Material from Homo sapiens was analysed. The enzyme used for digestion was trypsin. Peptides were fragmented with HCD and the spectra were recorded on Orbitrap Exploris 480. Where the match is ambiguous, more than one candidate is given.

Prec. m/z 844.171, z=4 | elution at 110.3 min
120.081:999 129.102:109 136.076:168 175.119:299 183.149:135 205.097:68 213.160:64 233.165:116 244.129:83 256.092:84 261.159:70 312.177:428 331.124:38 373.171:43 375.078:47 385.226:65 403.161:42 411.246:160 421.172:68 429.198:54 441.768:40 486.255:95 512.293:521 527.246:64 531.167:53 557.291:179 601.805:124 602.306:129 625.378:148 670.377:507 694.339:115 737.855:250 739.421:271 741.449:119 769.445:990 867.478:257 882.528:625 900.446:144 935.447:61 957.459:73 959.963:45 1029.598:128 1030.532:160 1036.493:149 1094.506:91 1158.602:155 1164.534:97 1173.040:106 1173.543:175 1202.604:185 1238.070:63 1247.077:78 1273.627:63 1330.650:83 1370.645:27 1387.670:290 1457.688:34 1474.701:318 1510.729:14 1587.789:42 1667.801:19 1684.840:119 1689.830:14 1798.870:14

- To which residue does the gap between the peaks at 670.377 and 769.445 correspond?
  The distance between the peaks is 99.068, which fits the residue mass of valine (V), 99.068.

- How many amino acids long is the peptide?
  Residues: 31.

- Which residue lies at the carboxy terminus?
  Arginine (R)

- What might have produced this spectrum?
  KDEIALVLFGTDGTDNPLSGGDQYQNITVHR, probability 0.99

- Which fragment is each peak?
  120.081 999 Imm-F
129.102 109 ?
136.076 168 Imm-Y
175.119 299 y1
183.149 135 ?
205.097 68 int FG
213.160 64 int LV
233.165 116 int LF-CO
244.129 83 b2
256.092 84 ?
261.159 70 int LF
312.177 428 y2
331.124 38 int TDN
373.171 43 b3
375.078 47 ?
385.226 65 b7++
403.161 42 ?
411.246 160 y3
421.172 68 int FGTD
429.198 54 int DEIA
441.768 40 b8++
486.255 95 b4
512.293 521 y4
527.246 64 int PLSGGD
531.167 53 ?
557.291 179 b5
601.805 124 ?
602.306 129 ?
625.378 148 y5
670.377 507 b6
694.339 115 y12++
737.855 250 y13++
739.421 271 y6
741.449 119 a7
769.445 990 b7
867.478 257 y7
882.528 625 b8
900.446 144 ?
935.447 61 ?
957.459 73 y17++
959.963 45 ?
1029.598 128 b9
1030.532 160 ?
1036.493 149 y19++
1094.506 91 ?
1158.602 155 y9
1164.534 97 y22-NH3++
1173.040 106 y22++
1173.543 175 y22++ M+1
1202.604 185 ?
1238.070 63 y23-NH3++
1247.077 78 ?
1273.627 63 y10
1330.650 83 y11
1370.645 27 y12-NH3
1387.670 290 y12
1457.688 34 y13-NH3
1474.701 318 y13
1510.729 14 ?
1587.789 42 y14
1667.801 19 y15-NH3
1684.840 119 y15
1689.830 14 b16
1798.870 14 y16

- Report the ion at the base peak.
  The peak at m/z 120.081 comes from Imm-F, that is, the immonium ion of phenylalanine.

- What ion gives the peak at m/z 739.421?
  m/z 739.421 is labelled y6, which refers to the last 6 residues (NITVHR), charge 1+.

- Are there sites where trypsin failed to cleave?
  Uncut after K1; total 1.